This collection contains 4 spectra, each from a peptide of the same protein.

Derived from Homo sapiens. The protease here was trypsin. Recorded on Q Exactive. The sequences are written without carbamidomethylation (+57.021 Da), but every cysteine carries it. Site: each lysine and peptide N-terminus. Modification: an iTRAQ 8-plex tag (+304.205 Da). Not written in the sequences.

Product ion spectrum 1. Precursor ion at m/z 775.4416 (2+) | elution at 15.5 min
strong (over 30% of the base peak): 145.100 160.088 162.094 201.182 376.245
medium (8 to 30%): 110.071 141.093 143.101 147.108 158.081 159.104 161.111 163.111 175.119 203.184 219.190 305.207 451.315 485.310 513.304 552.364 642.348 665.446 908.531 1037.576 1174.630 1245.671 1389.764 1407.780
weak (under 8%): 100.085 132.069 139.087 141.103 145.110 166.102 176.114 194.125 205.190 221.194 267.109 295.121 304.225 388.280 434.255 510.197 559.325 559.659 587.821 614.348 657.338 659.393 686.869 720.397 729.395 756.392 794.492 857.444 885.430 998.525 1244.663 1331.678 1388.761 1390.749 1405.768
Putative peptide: AHENEITK [0.99]
Ion assignments:
m/z 376.25: b1+
m/z 451.32: y1+
m/z 110.07: imm(H)
m/z 552.36: y2+
m/z 513.30: b2+
m/z 908.53: y5+
m/z 1174.63: y7+
m/z 485.31: a2+
m/z 642.35: b3+
m/z 665.45: y3+
m/z 1037.58: y6+
m/z 885.43: b5+
m/z 614.35: a3+
m/z 756.39: b4+
m/z 794.49: y4+
m/z 998.53: b6+
m/z 587.82: y7++

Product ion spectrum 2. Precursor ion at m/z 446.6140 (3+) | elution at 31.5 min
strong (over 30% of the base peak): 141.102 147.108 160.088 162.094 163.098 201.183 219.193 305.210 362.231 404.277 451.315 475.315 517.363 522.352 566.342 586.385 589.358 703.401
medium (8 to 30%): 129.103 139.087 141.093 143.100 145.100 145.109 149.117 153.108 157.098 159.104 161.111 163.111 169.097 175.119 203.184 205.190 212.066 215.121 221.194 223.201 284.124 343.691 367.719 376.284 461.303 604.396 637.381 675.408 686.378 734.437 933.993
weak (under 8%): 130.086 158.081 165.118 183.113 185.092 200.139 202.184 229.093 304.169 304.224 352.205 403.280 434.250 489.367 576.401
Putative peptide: GLNNLAK [0.95]
Ion assignments:
m/z 451.32: y1+
m/z 362.23: b1+
m/z 703.40: b4+
m/z 522.35: y2+
m/z 589.36: b3+
m/z 475.32: b2+
m/z 305.21: intact tag
m/z 675.41: a4+
m/z 686.38: b4-NH3+

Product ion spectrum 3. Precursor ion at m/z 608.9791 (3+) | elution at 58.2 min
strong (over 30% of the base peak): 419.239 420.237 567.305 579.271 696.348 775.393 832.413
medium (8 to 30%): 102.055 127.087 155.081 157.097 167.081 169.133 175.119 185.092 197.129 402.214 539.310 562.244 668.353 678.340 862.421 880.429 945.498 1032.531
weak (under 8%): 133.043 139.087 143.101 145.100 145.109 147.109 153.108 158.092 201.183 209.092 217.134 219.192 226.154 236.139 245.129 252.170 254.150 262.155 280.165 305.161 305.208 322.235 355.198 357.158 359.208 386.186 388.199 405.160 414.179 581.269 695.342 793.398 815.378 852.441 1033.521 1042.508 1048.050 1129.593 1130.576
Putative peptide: DFEPSLGPVCPFR [0.99]
Ion assignments:
m/z 420.24: b1+
m/z 696.35: b3+
m/z 832.41: y7+
m/z 775.39: y6+
m/z 567.31: b2+
m/z 579.27: y4+
m/z 419.24: y3+
m/z 862.42: b5-H2O+
m/z 678.34: y5+
m/z 169.13: int(PV-CO)
m/z 167.08: int(PS-H2O)
m/z 668.35: a3+
m/z 539.31: a2+
m/z 175.12: y1+
m/z 155.08: int(GP)
m/z 402.21: y3-NH3+
m/z 185.09: int(PS)
m/z 127.09: int(GP-CO)
m/z 102.06: imm(E)
m/z 157.10: int(PS-CO)
m/z 1032.53: y9+
m/z 945.50: y8+
m/z 880.43: b5+
m/z 562.24: y4-NH3+
m/z 197.13: int(PV)
m/z 388.20: y6++
m/z 357.16: int(PVC)
m/z 1129.59: y10+
m/z 217.13: int(PF-CO)
m/z 133.04: imm(C(cam))
m/z 254.15: int(GPV)
m/z 245.13: int(PF)
m/z 815.38: y7-NH3+
m/z 405.16: int(CPF)
m/z 305.16: y2-NH3+
m/z 158.09: y1-NH3+
m/z 793.40: b4+
m/z 852.44: a5+
m/z 355.20: int(PSLG)
m/z 414.18: int(GPVC)

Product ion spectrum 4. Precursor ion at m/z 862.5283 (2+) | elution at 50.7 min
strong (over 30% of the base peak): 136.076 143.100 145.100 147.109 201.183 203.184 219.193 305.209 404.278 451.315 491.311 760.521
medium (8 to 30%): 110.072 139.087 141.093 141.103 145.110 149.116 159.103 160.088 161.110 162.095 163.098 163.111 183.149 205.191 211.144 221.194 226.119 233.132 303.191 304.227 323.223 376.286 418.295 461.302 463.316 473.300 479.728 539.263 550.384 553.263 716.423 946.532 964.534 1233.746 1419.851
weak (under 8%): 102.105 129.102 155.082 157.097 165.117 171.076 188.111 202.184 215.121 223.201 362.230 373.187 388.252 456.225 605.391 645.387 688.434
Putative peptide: VSPGAFTPLVK [0.99]
Ion assignments:
m/z 404.28: b1+
m/z 451.32: y1+
m/z 491.31: b2+
m/z 305.21: intact tag
m/z 760.52: y4+
m/z 473.30: b2-H2O+
m/z 376.29: a1+
m/z 550.38: y2+
m/z 716.42: b5+
m/z 946.53: b7-H2O+
m/z 226.12: int(PGA)
m/z 1233.75: y9+
m/z 463.32: a2+
m/z 964.53: b7+
m/z 645.39: b4+
m/z 373.19: int(PGAF)

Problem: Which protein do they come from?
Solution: Decorin (DCN, P07585).

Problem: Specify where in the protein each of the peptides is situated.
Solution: DFEPSLGPVCPFR (45-57), VSPGAFTPLVK (120-130), AHENEITK (157-164), GLNNLAK (243-249).

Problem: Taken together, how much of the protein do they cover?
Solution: 39 of 359 amino acid residues (11%).